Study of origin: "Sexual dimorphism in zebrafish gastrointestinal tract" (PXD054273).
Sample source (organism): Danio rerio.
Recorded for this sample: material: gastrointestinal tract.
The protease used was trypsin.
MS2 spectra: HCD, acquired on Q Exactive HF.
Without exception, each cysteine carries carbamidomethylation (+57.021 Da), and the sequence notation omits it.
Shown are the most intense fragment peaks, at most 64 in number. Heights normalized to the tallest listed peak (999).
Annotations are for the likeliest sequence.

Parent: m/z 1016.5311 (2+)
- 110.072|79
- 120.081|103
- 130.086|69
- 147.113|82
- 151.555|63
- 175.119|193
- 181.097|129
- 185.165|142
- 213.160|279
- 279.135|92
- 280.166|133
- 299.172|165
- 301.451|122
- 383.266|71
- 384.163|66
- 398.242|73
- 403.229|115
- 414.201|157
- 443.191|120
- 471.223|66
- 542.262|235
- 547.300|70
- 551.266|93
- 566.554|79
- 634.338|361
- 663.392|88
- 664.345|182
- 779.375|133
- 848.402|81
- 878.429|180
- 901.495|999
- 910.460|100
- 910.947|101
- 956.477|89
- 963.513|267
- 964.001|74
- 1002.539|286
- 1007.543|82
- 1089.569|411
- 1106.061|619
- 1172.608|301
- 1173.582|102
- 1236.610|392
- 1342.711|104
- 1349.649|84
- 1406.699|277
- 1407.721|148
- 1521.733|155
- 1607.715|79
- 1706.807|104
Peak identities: 175.119 y1 +R, 547.300 y4 +CVI, 634.338 y5 +S, 901.495 y8 +PAV, 1002.539 y9 +T, 1089.569 y10 +S, 1236.610 y11 +M(+15.99), 1406.699 y13 +GI, 1521.733 y14 +D, 1706.807 y16 +GQ, 910.460 y17^2 +I, 213.160 b2 +LV, 383.266 b4 +IG, 1172.608 y11-64, 1342.711 y13-64, 185.165 a2, 1007.543 parent-18^2, 299.172 internal-IGQ, 398.242 internal-VIGQ, 414.201 internal-IGQD
Assignment: LVIGQDGIM(+15.99)STPAVSCVIR, probability 0.99
Chemical formula: C86H150N24O28S2
Theoretical neutral mass: 2031.0493 Da
Mass error: -0.8 ppm
Share of listed intensity explained: 55%
Bonds covered: 12 of 18
Neutral mass: 2031.048 Da